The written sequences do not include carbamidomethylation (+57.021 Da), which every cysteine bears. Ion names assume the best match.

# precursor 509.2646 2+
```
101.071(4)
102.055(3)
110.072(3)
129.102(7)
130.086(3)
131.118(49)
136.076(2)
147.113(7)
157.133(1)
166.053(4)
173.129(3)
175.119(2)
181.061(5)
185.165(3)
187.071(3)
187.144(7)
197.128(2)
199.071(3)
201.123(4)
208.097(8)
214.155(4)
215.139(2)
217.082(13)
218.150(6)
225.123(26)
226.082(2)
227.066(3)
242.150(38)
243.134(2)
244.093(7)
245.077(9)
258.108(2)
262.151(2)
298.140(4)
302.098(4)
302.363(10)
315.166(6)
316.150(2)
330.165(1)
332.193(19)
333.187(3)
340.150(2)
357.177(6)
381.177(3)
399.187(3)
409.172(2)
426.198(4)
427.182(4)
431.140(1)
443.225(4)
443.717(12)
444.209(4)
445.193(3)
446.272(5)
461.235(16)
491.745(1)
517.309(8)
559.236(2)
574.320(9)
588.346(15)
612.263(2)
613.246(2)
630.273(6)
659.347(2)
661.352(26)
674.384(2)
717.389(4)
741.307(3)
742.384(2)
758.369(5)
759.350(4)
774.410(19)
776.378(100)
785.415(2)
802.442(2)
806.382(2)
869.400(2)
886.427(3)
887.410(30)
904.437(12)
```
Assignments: 147.113 is y1 +K | 218.150 is y2 +A | 332.193 is y3 +N | 461.235 is y4 +E | 574.320 is y5 +L | 661.352 is y6 +S | 776.378 is y7 +D | 904.437 is y8 +Q | 242.150 is b2 +LQ | 357.177 is b3 +D | 444.209 is b4 +S | 129.102 is y1-H2O | 130.086 is y1-NH3 | 201.123 is y2-NH3 | 315.166 is y3-NH3 | 443.225 is y4-H2O | 758.369 is y7-H2O | 759.350 is y7-NH3 | 886.427 is y8-H2O | 887.410 is y8-NH3 | 443.717 is y8-H2O++ | 225.123 is b2-NH3 | 340.150 is b3-NH3 | 426.198 is b4-H2O | 427.182 is b4-NH3 | 214.155 is a2 | 215.139 is int(LE-CO) | 243.134 is int(LE) | 244.093 is int(QD) | 298.140 is int(DSL-H2O) | 316.150 is int(DSL) | 330.165 is int(SLE) | 445.193 is int(DSLE) | 101.071 is imm Q | 102.055 is imm E
Putative peptide: LQDSLENAK, 99%
Matched intensity: 62% | Taxon: Legionella pneumophila | Stretches of unproven order: none

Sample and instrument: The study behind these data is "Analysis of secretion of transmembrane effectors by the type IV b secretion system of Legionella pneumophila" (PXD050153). The sample under study is from Legionella pneumophila. The digest was prepared with trypsin. Fragmentation was carried out by HCD, with Q Exactive as the instrument.